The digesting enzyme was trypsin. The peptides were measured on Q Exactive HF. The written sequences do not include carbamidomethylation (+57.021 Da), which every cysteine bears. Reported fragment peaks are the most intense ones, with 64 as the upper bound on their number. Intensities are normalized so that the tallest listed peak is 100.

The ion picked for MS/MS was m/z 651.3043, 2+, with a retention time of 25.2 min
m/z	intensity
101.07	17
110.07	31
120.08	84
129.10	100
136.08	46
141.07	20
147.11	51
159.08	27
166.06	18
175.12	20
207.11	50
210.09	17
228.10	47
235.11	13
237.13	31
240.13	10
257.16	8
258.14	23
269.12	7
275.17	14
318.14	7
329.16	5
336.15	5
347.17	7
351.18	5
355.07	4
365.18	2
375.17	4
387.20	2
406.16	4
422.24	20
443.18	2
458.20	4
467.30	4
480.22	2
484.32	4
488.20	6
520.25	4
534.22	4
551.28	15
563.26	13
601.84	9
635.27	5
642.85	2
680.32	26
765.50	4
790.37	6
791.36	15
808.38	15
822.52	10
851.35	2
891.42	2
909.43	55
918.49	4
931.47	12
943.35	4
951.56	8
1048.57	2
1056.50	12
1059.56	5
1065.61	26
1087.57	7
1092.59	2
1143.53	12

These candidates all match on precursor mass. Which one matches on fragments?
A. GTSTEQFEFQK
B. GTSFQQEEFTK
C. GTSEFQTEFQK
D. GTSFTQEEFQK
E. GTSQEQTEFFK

Best fit: D
Totals of matched b and y ions: 7 for A, 5 for B, 7 for C, 10 for D and 4 for E.

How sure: confident
What each peak is: 101.07 is imm Q; 120.08 is imm F; 129.10 is y_1-H2O; 141.07 is b_2-H2O; 147.11 is y_1; 159.08 is b_2; 207.11 is SF-CO internal; 228.10 is b_3-H2O; 235.11 is SF internal; 257.16 is y_2-H2O; 258.14 is y_2-NH3; 275.17 is y_2; 318.14 is TSF-H2O internal; 336.15 is TSF internal; 375.17 is b_4-H2O; 406.16 is EEF internal; 422.24 is y_3; 488.20 is TQEE internal; 534.22 is QEEF internal; 551.28 is y_4; 563.26 is y_9-H2O²⁺; 680.32 is y_5; 790.37 is y_6-H2O; 791.36 is y_6-NH3; 808.38 is y_6; 891.42 is y_7-H2O; 909.43 is y_7; 1056.50 is y_8; 1143.53 is y_9